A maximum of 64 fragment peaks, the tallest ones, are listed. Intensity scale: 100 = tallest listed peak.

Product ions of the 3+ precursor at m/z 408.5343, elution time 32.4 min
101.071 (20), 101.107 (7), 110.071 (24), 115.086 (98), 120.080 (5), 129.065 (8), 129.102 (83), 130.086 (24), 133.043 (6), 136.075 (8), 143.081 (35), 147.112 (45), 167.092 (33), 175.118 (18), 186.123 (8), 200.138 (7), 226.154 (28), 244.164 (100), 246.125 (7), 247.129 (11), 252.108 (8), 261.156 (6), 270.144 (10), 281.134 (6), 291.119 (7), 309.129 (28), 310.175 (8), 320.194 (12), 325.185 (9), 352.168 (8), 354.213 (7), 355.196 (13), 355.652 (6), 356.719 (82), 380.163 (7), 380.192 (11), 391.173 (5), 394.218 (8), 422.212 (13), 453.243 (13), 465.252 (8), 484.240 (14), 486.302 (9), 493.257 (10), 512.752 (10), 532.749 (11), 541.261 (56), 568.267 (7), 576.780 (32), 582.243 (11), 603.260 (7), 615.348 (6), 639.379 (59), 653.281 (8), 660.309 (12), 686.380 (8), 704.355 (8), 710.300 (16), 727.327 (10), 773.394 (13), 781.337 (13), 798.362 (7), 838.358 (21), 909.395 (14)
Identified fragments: [(244.164, "y2"), (115.086, "a2"), (129.102, "y1-H2O"), (541.261, "y9(2+)"), (147.112, "y1"), (143.081, "b2"), (576.780, "y10(2+)"), (226.154, "y2-H2O"), (309.129, "internal GGH(cam)"), (110.071, "imm H"), (130.086, "y1-NH3"), (101.071, "imm Q"), (484.240, "y7(2+)"), (773.394, "y6"), (422.212, "internal GGH(cam)L"), (355.196, "y3-NH3"), (660.309, "y5"), (532.749, "y9-NH3(2+)"), (512.752, "y8(2+)"), (129.065, "internal AG"), (252.108, "internal GH(cam)"), (380.163, "internal AGGH(cam)"), (568.267, "y10-NH3(2+)"), (354.213, "y3-H2O"), (101.107, "imm K"), (133.043, "imm C(cam)")]
Candidate: AAGGH(cam)LC(cam)QQPK, highly likely
Modifications: carbamidomethylation on H5 and carbamidomethylation on C7
Calculated mass: 1222.5877 Da
Precursor error: -5.4 ppm
Matched intensity: 58%
Bonds covered: 8 of 10
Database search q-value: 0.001
Neutral mass: 1222.581 Da
Order not fixed by the main ion series: C7-Q9

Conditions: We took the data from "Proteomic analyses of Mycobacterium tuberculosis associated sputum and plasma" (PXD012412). The study's record names Mycobacterium tuberculosis and Homo sapiens. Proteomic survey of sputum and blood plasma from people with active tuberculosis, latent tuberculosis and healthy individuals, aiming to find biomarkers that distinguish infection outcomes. Conditions of this sample: extract: FASP tryptic digest. enzyme=trypsin. Run on Q Exactive, fragmented with HCD.